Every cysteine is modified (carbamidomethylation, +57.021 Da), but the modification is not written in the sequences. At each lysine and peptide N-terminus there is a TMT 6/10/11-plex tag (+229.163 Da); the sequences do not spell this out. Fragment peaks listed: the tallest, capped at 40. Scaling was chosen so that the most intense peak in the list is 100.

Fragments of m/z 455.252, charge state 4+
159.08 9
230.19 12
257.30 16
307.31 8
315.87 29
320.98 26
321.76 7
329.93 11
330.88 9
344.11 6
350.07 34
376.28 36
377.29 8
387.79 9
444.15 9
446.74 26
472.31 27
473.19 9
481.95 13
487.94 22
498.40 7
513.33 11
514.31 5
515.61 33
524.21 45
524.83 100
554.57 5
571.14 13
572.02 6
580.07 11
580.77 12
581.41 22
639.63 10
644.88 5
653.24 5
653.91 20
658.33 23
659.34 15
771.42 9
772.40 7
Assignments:
376.28 y1
513.33 y2
257.30 y2^2
524.21 y6^2
350.07 y6^3
580.77 y7^2
387.79 y7^3
487.94 y9^3
472.31 b2
658.33 b3
771.42 b4
498.40 b6^2
580.07 b7^2
653.24 b8^2
159.08 immonium W
377.29 y1 iso1
473.19 b2 iso1
Leading candidate: QNWLHSYFHK (confident, 99%)
PTMs: only the fixed ones; Chemical formula: C81[13C]8H126N20[15N]2O19; Calculated mass: 1816.9779 Da; Matched intensity: 43%; Bonds covered: 8 of 9; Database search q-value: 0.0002; Measured neutral mass: 1816.979 Da; Residues the ladder does not order: H5-S6

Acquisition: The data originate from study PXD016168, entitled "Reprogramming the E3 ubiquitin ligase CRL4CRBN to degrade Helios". The sample was prepared from Homo sapiens. Sample conditions: run type: fraction series; strain: Jurkat; material: cells; health: T-cell acute lymphoblastic leukemia cell line; time: 4 hours; tmt channels: vehicle (DMSO) x3, ALV1 1 µM, ALV2 1 µM; fraction: 4. The proteins underwent trypsin digestion. Spectra from Orbitrap Fusion Lumos, fragmentation method CID. Expect fragment mass errors of up to 0.5 m/z.